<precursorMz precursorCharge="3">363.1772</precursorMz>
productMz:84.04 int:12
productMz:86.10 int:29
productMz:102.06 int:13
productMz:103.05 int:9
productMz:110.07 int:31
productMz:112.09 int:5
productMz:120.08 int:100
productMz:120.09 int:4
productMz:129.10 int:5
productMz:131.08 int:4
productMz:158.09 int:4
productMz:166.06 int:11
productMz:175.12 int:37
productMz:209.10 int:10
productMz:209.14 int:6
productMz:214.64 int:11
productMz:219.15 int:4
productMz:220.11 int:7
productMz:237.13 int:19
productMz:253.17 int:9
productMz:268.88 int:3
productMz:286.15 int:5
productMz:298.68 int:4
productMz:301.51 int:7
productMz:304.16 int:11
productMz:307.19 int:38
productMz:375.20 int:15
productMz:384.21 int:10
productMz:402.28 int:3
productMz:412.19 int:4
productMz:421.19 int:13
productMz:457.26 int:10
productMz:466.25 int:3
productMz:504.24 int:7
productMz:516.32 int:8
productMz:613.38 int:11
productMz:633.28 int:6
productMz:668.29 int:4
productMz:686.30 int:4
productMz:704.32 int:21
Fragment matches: y1 +R at 175.12, y2 +E at 304.16, y3 +A at 375.20, y4 +E at 504.24, y5 +E at 633.28, y6 +A at 704.32, y7²⁺ +H at 421.19, b3 +FVH at 384.21, y1-NH3 at 158.09, y2-H2O at 286.15, y6-H2O at 686.30, y7-H2O²⁺ at 412.19, a2 at 219.15, int(HA) at 209.10, int(VH-CO) at 209.14, int(VH) at 237.13, immonium E-H2O at 84.04, immonium E at 102.06, immonium H at 110.07, immonium R-NH3 at 112.09, immonium F at 120.08
Proposed peptide: FVHAEEAER (confidence 0.99)
Modifications: none
Mass error: +0.3 ppm
Bonds covered: 7 of 8
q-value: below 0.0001
From protein: Enoyl-CoA hydratase/isomerase family protein (OGH68_08010, A0ABY6I363)
Protein positions: 185-193
Protein's organism: Streptomyces peucetius

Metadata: Biological source: Streptomyces peucetius subsp. caesius. Digestion was done with trypsin. MS/MS on Q Exactive HF, fragmentation by HCD.